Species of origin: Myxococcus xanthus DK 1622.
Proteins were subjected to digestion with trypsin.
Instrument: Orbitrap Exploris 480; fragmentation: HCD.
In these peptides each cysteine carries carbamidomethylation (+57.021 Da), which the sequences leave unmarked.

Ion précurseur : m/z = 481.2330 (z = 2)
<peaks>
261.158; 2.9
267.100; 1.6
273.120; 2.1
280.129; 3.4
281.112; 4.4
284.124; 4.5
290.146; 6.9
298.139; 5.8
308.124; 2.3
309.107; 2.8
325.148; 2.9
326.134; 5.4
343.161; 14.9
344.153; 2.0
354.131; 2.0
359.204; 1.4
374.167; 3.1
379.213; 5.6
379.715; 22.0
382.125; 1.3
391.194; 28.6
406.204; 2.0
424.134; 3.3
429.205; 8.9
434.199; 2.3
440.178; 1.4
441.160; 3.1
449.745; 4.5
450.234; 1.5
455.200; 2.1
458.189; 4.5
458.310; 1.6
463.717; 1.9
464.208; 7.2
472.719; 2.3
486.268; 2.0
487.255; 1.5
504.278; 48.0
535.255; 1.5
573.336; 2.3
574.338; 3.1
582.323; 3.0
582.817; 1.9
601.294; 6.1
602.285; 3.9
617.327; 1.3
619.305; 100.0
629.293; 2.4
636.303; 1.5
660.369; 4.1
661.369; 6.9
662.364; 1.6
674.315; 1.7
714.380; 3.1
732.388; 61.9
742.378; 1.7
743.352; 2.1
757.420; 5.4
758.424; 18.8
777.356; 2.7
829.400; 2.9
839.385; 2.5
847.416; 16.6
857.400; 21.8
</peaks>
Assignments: 290.15 is y(2)+, 391.19 is y(3)+, 504.28 is y(4)+, 619.31 is y(5)+, 732.39 is y(6)+, 847.42 is y(7)+, 343.16 is b(3)+, 458.19 is b(4)+, 273.12 is y(2)-NH3+, 374.17 is y(3)-NH3+, 486.27 is y(4)-H2O+, 487.26 is y(4)-NH3+, 601.29 is y(5)-H2O+, 714.38 is y(6)-H2O+, 829.40 is y(7)-H2O+, 325.15 is b(3)-H2O+, 326.13 is b(3)-NH3+, 440.18 is b(4)-H2O+, 441.16 is b(4)-NH3+, 472.72 is precursor-NH3++
Sequences that fit:
  NDLDLTDR [firm]
Explained intensity: 63%
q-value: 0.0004
Protein match: Small ribosomal subunit protein uS5 (rpsE, Q1D758)
Termini: one end was not made by the enzyme
Order not fixed by the main ion series: D7-R8